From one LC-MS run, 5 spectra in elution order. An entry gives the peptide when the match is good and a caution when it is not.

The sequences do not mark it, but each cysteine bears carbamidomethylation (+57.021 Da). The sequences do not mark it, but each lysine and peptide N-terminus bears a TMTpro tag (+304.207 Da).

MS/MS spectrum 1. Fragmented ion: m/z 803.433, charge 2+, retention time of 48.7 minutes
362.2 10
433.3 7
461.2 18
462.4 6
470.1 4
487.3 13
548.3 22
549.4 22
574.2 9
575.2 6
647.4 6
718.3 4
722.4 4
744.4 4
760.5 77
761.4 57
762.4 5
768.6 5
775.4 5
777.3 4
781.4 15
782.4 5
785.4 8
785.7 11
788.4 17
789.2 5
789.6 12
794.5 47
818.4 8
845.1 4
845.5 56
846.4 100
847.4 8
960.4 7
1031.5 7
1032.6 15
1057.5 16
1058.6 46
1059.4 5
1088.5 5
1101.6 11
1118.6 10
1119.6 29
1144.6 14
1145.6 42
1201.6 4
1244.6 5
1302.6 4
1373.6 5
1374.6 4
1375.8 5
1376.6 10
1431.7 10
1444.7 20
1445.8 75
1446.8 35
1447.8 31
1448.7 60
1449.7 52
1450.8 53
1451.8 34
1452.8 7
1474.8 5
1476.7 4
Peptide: none found

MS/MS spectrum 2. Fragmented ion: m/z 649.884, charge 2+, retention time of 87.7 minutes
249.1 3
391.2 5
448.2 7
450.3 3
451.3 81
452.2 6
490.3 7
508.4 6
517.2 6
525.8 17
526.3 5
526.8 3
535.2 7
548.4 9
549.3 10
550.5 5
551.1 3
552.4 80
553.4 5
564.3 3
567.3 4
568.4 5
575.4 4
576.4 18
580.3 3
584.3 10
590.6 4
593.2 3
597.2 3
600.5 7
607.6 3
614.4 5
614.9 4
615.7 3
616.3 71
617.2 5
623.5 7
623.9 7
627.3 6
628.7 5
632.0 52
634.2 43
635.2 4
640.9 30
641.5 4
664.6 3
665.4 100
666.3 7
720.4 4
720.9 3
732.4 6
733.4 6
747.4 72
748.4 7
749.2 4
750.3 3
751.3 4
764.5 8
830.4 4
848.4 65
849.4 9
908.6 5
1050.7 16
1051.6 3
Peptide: none found

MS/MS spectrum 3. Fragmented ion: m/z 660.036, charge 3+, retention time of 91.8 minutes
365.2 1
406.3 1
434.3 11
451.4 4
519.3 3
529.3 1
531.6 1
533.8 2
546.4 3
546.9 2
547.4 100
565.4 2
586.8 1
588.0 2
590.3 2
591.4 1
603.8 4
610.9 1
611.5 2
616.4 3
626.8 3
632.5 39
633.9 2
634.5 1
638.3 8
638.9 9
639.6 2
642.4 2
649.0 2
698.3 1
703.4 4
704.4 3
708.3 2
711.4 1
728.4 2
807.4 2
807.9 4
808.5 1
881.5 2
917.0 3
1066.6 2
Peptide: unassigned

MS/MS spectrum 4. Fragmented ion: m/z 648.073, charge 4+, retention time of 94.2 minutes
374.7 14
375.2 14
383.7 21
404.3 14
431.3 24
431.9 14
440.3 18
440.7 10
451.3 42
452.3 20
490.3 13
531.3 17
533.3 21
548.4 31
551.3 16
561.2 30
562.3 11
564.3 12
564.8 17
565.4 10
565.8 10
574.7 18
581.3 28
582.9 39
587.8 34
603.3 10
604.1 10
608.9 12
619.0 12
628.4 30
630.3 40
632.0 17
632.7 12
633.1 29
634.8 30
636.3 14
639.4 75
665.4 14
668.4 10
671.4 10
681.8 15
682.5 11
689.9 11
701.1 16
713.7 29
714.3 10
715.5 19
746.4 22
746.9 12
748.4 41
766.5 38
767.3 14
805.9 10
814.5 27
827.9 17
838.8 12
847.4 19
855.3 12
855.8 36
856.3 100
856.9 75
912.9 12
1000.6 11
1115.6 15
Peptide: no confident match

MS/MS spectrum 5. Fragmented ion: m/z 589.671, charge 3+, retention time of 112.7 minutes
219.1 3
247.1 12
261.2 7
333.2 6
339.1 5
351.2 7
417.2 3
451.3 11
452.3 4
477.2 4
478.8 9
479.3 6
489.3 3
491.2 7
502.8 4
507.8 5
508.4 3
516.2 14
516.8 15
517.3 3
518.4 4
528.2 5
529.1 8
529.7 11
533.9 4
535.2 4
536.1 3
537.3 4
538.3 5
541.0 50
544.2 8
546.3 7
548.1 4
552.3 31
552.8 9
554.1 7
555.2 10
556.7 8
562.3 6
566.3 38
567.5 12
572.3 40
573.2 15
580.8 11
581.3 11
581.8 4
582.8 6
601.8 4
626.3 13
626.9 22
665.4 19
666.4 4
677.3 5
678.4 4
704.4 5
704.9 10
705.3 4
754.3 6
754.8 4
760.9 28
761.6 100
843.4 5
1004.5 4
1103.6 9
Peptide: no confident match

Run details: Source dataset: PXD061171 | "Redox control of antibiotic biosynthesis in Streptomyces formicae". The biological source of the sample is Streptomyces formicae. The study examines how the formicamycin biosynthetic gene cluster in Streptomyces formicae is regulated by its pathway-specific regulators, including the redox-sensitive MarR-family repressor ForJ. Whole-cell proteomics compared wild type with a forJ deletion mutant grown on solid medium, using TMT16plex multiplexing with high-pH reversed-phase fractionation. The digesting enzyme was trypsin. The measurements used Orbitrap Eclipse as the mass spectrometer and CID for fragmentation. Fragment masses are of low resolution, good to about 0.5 m/z.